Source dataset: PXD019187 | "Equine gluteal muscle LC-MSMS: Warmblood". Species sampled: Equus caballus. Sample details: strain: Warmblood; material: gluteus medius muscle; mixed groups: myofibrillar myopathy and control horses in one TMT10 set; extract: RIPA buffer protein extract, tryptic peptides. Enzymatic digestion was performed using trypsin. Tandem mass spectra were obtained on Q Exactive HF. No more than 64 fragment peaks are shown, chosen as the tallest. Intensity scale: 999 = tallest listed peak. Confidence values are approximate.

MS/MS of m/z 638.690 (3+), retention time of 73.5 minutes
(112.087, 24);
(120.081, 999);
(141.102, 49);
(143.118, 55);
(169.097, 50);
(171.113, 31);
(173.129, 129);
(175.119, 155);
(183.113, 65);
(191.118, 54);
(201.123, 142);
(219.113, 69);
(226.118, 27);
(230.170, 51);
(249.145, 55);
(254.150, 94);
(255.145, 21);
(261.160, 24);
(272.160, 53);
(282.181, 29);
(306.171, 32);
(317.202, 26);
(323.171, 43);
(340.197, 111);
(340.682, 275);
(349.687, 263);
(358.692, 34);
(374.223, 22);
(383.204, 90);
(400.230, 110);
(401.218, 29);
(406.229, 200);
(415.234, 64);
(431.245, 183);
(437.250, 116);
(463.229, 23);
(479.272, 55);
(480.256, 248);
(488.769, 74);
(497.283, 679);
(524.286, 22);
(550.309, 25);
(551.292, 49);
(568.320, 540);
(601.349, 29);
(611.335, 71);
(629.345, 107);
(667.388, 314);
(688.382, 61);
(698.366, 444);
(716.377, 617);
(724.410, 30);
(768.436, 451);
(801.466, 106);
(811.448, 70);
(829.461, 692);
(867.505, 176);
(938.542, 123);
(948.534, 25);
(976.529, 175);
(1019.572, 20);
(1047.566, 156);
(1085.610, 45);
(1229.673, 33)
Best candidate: [TMT6plex]-SGGPTSLFAVTVAPPGAR (secure, 99%)
Modified residues: a TMT 6/10/11-plex tag on the N-terminus; Elemental formula: C83[13C]4H141N22[15N]O25; Calculated monoisotopic mass: 1913.0574 Da; Explained intensity: 85%; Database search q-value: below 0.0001; Protein's organism: Equus caballus; Observed mass: 1913.048 Da
Explained peaks:
112.087: imm R-NH3
120.081: imm F
141.102: int(AP-CO)
143.118: int(AV-CO)
169.097: int(AP)
171.113: int(AV)
173.129: int(SL-CO)
175.119: y1
183.113: int(SL-H2O)
191.118: int(FA-CO)
201.123: int(SL)
219.113: int(FA)
226.118: int(PGA)
230.170: tag ion
249.145: y5 2+
254.150: int(AVT-H2O)
261.160: int(LF)
272.160: int(AVT)
317.202: b1
323.171: int(APPG)
374.223: b2
383.204: y4-NH3
400.230: y4
431.245: b3
480.256: y5-NH3
497.283: y5
551.292: y6-NH3
568.320: y6
601.349: a5
611.335: b5-H2O
629.345: b5
667.388: y7
688.382: a6
698.366: b6-H2O
716.377: b6
768.436: y8
801.466: a7
811.448: b7-H2O
829.461: b7
867.505: y9
938.542: y10
948.534: a8
976.529: b8
1019.572: a9
1047.566: b9
1085.610: y11
1229.673: b11-H2O